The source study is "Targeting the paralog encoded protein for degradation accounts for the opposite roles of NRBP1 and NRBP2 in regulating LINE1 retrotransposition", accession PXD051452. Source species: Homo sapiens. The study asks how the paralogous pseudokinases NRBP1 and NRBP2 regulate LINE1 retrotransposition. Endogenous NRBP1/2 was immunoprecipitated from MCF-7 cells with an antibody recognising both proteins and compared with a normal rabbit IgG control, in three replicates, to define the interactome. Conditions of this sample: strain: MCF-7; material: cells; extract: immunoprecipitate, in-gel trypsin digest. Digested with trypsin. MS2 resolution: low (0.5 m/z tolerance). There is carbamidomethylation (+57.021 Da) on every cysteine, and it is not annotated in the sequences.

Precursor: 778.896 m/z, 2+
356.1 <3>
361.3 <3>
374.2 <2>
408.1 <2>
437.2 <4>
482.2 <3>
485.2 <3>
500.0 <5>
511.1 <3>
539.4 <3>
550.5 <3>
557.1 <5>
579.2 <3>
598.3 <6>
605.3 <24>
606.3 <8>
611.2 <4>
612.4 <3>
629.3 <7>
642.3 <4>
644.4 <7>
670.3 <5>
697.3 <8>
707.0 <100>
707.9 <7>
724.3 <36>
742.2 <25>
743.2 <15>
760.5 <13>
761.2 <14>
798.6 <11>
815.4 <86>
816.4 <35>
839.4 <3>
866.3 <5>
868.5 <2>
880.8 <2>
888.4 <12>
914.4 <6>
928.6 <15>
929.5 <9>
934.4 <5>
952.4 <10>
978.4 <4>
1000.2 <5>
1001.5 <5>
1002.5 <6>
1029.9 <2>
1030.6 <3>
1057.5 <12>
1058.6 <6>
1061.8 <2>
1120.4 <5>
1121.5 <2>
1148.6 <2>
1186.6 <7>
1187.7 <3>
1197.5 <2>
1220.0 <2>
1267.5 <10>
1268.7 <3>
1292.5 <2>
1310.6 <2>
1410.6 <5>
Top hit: GSPEEELPLPAFE[+14.0157]K
Match confidence: 90%
Modified residues: methylation on E13
Intensity explained: 73%
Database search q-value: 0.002
From protein: Tight junction-associated protein 1 (TJAP1, Q5JTD0)
Position in protein: 299-312
Species: Homo sapiens
Observed mass: 1555.777 Da
Residues whose order the peaks leave open: G1-S2, P3-E4, P10-A11
Ions assigned: {"437.2": "y3+", "605.3": "y5+", "815.4": "y7+", "928.6": "y8+", "1057.5": "y9+", "1186.6": "y10+", "707.0": "y12++", "500.0": "b5+", "629.3": "b6+", "742.2": "b7+", "839.4": "b8+", "952.4": "b9+", "1120.4": "b11+", "1267.5": "b12+", "1410.6": "b13+", "482.2": "b5-H2O+", "611.2": "b6-H2O+", "724.3": "b7-H2O+", "934.4": "b9-H2O+", "606.3": "y5+ M+1", "743.2": "b7+ M+1", "816.4": "y7+ M+1", "929.5": "y8+ M+1", "1058.6": "y9+ M+1", "1121.5": "b11+ M+1", "1187.7": "y10+ M+1", "1268.7": "b12+ M+1"}